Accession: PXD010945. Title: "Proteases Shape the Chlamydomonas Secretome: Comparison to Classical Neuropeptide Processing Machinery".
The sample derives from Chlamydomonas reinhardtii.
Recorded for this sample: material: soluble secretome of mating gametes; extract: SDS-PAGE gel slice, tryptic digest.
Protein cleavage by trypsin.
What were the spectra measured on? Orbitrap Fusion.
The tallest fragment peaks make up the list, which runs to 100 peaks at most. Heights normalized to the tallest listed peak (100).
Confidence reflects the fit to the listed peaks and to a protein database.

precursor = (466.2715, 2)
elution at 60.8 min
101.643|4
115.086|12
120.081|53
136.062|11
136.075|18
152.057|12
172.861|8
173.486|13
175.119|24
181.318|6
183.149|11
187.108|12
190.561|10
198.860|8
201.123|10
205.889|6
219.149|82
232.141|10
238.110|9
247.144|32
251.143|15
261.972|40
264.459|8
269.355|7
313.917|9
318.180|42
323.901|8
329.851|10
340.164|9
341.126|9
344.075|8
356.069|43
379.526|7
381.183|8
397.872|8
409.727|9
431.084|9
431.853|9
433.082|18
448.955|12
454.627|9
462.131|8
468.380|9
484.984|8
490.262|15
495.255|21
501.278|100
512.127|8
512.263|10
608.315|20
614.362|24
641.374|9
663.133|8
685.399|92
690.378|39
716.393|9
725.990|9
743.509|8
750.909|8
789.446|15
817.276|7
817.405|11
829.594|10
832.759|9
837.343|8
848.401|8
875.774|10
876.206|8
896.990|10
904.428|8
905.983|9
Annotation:
175.119 y1+ +R
232.141 y2+ +G
501.278 y5+ +PAT
251.143 y5++
614.362 y6+ +L
685.399 y7+ +A
247.144 b2+ +FV
318.180 b3+ +A
219.149 a2+
120.081 imm F
Leading candidate: FVALPATGR
Probability correct: 99%
Mods: none | Molecular formula: C43H70N12O11 | Calculated mass: 930.5287 Da | Mass error: -0.3 ppm | Intensity explained: 41% | Cleavages seen: 5 of 8 | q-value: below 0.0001 | Source protein: 26S proteasome non-ATPase regulatory subunit 1 homolog (CHLRE_17g727950v5, A0A2K3CQS9) | Protein positions: 941-949 | Organism: Chlamydomonas reinhardtii | Observed mass: 930.528 Da | Residues whose order the peaks leave open: F1-V2, P5-T7